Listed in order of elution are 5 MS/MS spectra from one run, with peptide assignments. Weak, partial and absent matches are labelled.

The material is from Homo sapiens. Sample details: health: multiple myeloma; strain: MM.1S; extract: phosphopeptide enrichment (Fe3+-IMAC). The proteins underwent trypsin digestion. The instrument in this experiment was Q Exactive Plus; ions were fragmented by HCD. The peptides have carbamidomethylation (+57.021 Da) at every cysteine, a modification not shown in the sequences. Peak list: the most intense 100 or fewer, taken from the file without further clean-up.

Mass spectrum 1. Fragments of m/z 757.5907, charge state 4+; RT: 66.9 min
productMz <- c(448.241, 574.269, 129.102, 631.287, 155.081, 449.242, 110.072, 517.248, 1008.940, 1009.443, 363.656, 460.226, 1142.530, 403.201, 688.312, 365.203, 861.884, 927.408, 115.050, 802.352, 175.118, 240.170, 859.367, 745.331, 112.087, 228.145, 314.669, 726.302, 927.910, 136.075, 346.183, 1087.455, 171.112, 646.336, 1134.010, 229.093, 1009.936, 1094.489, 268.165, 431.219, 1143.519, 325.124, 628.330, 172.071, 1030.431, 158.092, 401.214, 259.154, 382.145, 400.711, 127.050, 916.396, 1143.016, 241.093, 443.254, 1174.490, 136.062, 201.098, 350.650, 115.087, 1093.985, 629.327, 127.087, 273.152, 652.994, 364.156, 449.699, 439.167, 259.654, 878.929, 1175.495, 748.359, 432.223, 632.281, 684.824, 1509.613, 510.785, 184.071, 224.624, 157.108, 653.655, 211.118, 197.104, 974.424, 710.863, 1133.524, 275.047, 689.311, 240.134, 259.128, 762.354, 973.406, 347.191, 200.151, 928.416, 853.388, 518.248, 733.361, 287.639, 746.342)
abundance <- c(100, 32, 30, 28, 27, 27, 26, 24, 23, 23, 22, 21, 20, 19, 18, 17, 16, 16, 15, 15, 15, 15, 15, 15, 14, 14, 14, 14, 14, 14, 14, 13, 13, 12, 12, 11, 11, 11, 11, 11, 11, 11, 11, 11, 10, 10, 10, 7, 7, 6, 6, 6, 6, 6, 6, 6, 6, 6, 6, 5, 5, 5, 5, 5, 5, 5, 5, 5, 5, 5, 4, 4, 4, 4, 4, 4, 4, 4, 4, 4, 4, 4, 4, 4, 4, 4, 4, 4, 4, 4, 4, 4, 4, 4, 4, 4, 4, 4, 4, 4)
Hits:
1. RAHT(ph)PTPGIYMGRPTHSGGGGGGGGGGGGGGGGR: secure
Share of listed intensity explained: 77%; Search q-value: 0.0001; Source protein: Transformer-2 protein homolog alpha (TRA2A, Q13595); Taxon: Homo sapiens; Observed mass: 3026.334 Da
Fragment matches: y1 (175.118), y4 (346.183), y5 (403.201), y6 (460.226), y7 (517.248), y7^2 (259.128), y8 (574.269), y8^2 (287.639), y9 (631.287), y10 (688.312), y11 (745.331), y12 (802.352), y13 (859.367), y14 (916.396), y15 (973.406), y16 (1030.431), y17 (1087.455), y18 (1174.490), y23^2 (861.884), y24^2 (927.408), y25^2 (1008.940), y27^2 (1093.985), y28^2 (1142.530), b2 (228.145), b3 (365.203), b8^2 (449.699), y1-H2O (157.108), y1-NH3 (158.092), y23-NH3^2 (853.388), y28-H2O^2 (1133.524), y28-NH3^2 (1134.010), b2-NH3 (211.118), b3-H2O (347.191), b4-H3PO4 (448.241), b4-H3PO4^2 (224.624), b5-H3PO4^2 (273.152), b6-H3PO4 (646.336), b6-H2O (726.302), b6-H2O^2 (363.656), b8-H3PO4^2 (400.711), b13-H3PO4^2 (710.863), a2 (200.151), internal-GG (115.050), internal-PG-CO (127.087), internal-PG (155.081), internal-GI (171.112), internal-GGG (172.071), internal-GGGG (229.093), internal-PGI (268.165), internal-PTPGIY (629.327), imm H (110.072), imm R-NH3 (112.087), imm Y (136.075), b6-H2O^2 iso1 (364.156), b4-H3PO4 iso1 (449.242), y7 iso1 (518.248), y10 iso1 (689.311), y24^2 iso1 (927.910), y24^2 iso2 (928.416), y25^2 iso1 (1009.443), y25^2 iso2 (1009.936), y27^2 iso1 (1094.489), y18 iso1 (1175.495)

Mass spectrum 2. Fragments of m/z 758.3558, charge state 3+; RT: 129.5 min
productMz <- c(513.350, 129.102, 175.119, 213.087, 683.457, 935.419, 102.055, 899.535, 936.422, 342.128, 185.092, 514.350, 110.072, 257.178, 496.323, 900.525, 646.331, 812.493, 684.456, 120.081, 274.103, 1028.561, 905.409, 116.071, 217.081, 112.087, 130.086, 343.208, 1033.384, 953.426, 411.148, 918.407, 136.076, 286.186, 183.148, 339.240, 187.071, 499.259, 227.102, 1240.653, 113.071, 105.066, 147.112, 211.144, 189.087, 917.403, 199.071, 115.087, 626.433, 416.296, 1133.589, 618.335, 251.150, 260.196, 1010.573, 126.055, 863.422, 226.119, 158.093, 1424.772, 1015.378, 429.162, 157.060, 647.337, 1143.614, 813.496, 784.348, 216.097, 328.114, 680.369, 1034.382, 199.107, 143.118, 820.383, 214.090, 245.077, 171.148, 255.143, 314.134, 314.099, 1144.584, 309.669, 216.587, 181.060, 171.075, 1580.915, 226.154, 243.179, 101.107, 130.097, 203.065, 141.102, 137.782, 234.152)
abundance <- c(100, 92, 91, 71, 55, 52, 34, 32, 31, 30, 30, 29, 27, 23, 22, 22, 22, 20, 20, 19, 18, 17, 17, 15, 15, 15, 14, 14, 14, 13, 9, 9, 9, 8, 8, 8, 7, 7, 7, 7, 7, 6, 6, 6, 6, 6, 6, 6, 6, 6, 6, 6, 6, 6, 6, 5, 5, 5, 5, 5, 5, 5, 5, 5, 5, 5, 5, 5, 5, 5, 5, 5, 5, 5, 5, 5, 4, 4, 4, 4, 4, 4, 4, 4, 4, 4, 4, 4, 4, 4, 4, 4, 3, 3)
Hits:
1. VSRS(ph)SFSSDPDESEGIPLKR: uncertain
2. VSRSS(ph)FSSDPDESEGIPLKR: uncertain
3. VSRSSFS(ph)SDPDESEGIPLKR: outside chance
4. VSRSSFSS(ph)DPDESEGIPLKR: outside chance
Source protein: Isoform Short of Proliferation marker protein Ki-67 (MKI67, P46013-2); Taxon: Homo sapiens; Observed mass: 2272.046 Da
Fragment matches under the best match: y1 (175.119), y3 (416.296), y4 (513.350), y4^2 (257.178), y5 (626.433), y6 (683.457), y7 (812.493), y8 (899.535), y9 (1028.561), y11 (1240.653), b3 (343.208), b9 (1033.384), y1-NH3 (158.093), y2-NH3 (286.186), y4-NH3 (496.323), y9-H2O (1010.573), b5-H3PO4 (499.259), b6-H3PO4 (646.331), b8-H3PO4 (820.383), b9-H3PO4 (935.419), b9-H2O (1015.378), internal-IP-CO (183.148), internal-DP-CO (185.092), internal-EG (187.071), internal-ES-CO (189.087), internal-ES-H2O (199.071), internal-SD (203.065), internal-IP (211.144), internal-DP (213.087), internal-ES (217.081), internal-DE (245.077), internal-SEG (274.103), internal-DPD (328.114), internal-PLK (339.240), internal-PDE (342.128), internal-PDES (429.162), imm K (101.107), imm E (102.055), imm R-NH3 (112.087), imm F (120.081), internal-DP iso1 (214.090), y4 iso1 (514.350), b6-H3PO4 iso1 (647.337), y6 iso1 (684.456), y7 iso1 (813.496), b9-H3PO4 iso1 (936.422), b9 iso1 (1034.382)

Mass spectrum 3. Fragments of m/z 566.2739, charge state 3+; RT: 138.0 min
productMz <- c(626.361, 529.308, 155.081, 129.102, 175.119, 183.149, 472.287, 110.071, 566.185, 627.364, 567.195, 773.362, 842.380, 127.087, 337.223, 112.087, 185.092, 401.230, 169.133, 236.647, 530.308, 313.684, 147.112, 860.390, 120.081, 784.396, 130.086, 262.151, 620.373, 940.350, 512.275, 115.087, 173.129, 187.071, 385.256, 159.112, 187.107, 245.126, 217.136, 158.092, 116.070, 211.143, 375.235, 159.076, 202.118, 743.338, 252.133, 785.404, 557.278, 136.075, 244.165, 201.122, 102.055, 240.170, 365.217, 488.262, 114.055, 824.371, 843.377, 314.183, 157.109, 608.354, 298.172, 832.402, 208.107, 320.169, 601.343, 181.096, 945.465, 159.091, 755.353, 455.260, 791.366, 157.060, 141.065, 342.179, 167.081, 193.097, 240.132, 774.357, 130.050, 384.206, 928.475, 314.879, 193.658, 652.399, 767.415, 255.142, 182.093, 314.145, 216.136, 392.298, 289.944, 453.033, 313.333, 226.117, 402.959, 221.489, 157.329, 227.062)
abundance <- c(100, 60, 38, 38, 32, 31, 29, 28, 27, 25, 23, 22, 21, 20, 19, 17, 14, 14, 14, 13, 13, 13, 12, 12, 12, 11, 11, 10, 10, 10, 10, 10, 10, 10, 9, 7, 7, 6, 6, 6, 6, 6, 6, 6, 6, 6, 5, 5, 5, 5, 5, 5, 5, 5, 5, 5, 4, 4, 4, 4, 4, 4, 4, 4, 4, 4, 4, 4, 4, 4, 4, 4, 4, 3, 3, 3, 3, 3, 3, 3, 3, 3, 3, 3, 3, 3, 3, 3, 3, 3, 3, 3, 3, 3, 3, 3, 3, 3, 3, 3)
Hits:
1. LMRSS(ph)TDSLPGPISR: uncertain
2. LMRSST(ph)DSLPGPISR: outside chance
3. LMRSSTDS(ph)LPGPISR: outside chance
Source protein: Nuclear receptor coactivator 5 (NCOA5, Q9HCD5); Taxon: Homo sapiens; Observed mass: 1695.800 Da
Fragment matches under the best match: y1 (175.119), y2 (262.151), y3 (375.235), y4 (472.287), y4^2 (236.647), y5 (529.308), y6 (626.361), y6^2 (313.684), b3 (401.230), b3^2 (201.122), b4 (488.262), y1-H2O (157.109), y1-NH3 (158.092), y2-NH3 (245.126), y4-NH3 (455.260), y6-H2O (608.354), b3-NH3 (384.206), b7-H3PO4 (773.362), b8-H3PO4 (860.390), b8-H2O (940.350), a2 (217.136), internal-PG-CO (127.087), internal-PG (155.081), internal-LP-CO (183.149), internal-LP (211.143), internal-PGP (252.133), internal-LPGP (365.217), imm R-NH3 (112.087), y6^2 iso1 (314.183), y5 iso1 (530.308), y6 iso1 (627.364)

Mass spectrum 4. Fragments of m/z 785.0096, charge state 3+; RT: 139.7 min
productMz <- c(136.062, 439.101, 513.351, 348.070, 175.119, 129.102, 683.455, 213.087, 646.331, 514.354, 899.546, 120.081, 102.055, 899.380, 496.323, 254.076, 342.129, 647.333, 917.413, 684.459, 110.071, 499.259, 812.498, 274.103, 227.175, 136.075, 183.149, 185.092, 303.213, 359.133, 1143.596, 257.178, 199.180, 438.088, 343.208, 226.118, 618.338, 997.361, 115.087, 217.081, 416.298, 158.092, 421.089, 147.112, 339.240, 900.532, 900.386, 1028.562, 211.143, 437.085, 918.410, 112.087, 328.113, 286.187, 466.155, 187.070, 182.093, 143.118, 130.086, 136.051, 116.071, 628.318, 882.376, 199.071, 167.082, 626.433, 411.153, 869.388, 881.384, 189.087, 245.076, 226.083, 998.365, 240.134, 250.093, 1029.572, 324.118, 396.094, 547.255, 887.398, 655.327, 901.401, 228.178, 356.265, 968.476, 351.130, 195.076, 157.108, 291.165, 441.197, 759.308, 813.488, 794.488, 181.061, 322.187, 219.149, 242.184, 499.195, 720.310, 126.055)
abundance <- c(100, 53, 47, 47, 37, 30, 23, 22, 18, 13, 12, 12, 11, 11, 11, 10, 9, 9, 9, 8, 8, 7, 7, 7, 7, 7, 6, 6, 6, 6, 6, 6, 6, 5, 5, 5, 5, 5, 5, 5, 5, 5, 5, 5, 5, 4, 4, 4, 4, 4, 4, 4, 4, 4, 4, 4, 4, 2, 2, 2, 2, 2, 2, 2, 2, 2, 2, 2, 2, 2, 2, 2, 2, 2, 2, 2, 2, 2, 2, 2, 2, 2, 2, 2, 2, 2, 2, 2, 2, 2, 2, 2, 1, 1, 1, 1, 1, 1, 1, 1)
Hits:
1. VSRSS(ph)FSS(ph)DPDESEGIPLKR: outside chance
2. VSRS(ph)SFSS(ph)DPDESEGIPLKR: outside chance
3. VSRSS(ph)FS(ph)SDPDESEGIPLKR: outside chance
4. VSRS(ph)SFS(ph)SDPDESEGIPLKR: outside chance
Source protein: Isoform Short of Proliferation marker protein Ki-67 (MKI67, P46013-2); Taxon: Homo sapiens; Observed mass: 2352.007 Da
Fragment matches under the best match: y1 (175.119), y2 (303.213), y3 (416.298), y4 (513.351), y4^2 (257.178), y5 (626.433), y6 (683.455), y7 (812.498), y9 (1028.562), y10 (1143.596), b3 (343.208), y1-H2O (157.108), y1-NH3 (158.092), y2-NH3 (286.187), y4-NH3 (496.323), y7-H2O (794.488), b5-H3PO4 (499.259), b6-H3PO4 (646.331), internal-SEG (274.103), internal-PDE-H2O (324.118), internal-DPD (328.113), internal-PLK (339.240), internal-PDE (342.129), imm E (102.055), imm R-NH3 (112.087), imm F (120.081), y4 iso1 (514.354), b6-H3PO4 iso1 (647.333), y6 iso1 (684.459), y9 iso1 (1029.572)

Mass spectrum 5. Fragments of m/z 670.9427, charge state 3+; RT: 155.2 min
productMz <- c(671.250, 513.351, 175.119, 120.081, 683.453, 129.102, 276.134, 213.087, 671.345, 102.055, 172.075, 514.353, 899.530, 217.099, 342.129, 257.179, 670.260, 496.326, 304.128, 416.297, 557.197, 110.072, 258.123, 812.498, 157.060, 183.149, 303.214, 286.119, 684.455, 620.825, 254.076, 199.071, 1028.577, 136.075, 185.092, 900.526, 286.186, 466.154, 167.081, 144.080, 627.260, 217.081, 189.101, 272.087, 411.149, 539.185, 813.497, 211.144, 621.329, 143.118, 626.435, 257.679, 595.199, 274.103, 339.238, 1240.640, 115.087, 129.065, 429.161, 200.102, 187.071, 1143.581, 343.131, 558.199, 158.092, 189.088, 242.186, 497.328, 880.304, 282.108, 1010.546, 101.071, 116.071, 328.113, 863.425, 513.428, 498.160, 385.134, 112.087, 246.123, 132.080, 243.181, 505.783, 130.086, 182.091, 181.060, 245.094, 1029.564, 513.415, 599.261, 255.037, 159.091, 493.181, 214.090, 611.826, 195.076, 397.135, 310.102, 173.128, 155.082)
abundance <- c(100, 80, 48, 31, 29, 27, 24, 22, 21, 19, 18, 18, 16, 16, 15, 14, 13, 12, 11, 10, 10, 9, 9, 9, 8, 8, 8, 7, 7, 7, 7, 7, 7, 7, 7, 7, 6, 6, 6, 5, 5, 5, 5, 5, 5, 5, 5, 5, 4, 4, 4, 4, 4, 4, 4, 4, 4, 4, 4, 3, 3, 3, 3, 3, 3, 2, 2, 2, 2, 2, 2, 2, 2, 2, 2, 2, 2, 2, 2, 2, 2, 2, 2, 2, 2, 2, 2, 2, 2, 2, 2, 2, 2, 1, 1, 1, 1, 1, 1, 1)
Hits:
1. SS(ph)FSS(ph)DPDESEGIPLKR: uncertain
2. SS(ph)FS(ph)SDPDESEGIPLKR: outside chance
3. S(ph)SFS(ph)SDPDESEGIPLKR: outside chance
4. S(ph)SFSS(ph)DPDESEGIPLKR: outside chance
Source protein: Isoform Short of Proliferation marker protein Ki-67 (MKI67, P46013-2); Taxon: Homo sapiens; Observed mass: 2009.806 Da
Fragment matches under the best match: y1 (175.119), y2 (303.214), y3 (416.297), y4 (513.351), y4^2 (257.179), y5 (626.435), y6 (683.453), y7 (812.498), y8 (899.530), y9 (1028.577), y11 (1240.640), y11^2 (620.825), b2 (255.037), y1-NH3 (158.092), y2-NH3 (286.186), y4-NH3 (496.326), y9-H2O^2 (505.783), y11-H2O^2 (611.826), b2-H3PO4 (157.060), b3-H3PO4 (304.128), internal-IP-CO (183.149), internal-DP-CO (185.092), internal-EG (187.071), internal-ES-CO (189.088), internal-ES-H2O (199.071), internal-IP (211.144), internal-DP (213.087), internal-ES (217.081), internal-LK (242.186), internal-SEG (274.103), internal-DPD (328.113), internal-PLK (339.238), internal-PDE (342.129), internal-PDES (429.161), internal-PDESE (558.199), imm E (102.055), imm R-NH3 (112.087), imm F (120.081), internal-DP iso1 (214.090), y4^2 iso1 (257.679), internal-PDE iso1 (343.131), y4-NH3 iso1 (497.328), y4 iso1 (514.353), y11^2 iso1 (621.329), y6 iso1 (684.455), y7 iso1 (813.497), y8 iso1 (900.526)